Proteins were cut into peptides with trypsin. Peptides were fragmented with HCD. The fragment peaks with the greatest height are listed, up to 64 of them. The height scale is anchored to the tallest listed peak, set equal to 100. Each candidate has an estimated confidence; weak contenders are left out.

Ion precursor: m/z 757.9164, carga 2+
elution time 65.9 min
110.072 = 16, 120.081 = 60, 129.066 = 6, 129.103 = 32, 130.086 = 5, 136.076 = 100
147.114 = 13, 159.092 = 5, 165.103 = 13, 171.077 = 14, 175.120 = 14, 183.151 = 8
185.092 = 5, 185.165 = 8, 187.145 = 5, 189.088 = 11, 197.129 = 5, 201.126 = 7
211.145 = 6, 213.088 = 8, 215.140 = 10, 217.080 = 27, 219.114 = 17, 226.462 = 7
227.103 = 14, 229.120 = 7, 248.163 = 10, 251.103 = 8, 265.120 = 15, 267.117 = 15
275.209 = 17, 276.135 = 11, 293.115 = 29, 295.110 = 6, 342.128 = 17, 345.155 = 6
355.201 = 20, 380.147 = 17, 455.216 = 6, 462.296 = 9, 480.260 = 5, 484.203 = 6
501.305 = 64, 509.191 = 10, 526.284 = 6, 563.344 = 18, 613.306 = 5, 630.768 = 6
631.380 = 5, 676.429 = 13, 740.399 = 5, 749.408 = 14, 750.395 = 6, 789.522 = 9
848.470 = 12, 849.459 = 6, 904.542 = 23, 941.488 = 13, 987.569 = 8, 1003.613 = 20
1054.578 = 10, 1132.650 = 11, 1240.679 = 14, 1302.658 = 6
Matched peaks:
- y1 +R, 175.120
- y7, 749.408
- y8 +V, 848.470
- y12, 1302.658
- b8-H2O, 849.459
- a2, 185.165
Sequence: LVPDEIVTAMVTAR
Confidence in the match: 0.90
Elemental formula: C66H115N17O21S
Precursor mass error: +0.5 ppm
Likely co-fragmented peptide: TDYEVDLITTLTK (2+), giving y1 147.114, b2 217.080, b3 380.147, b4 509.191, y5 563.344, y10 1132.650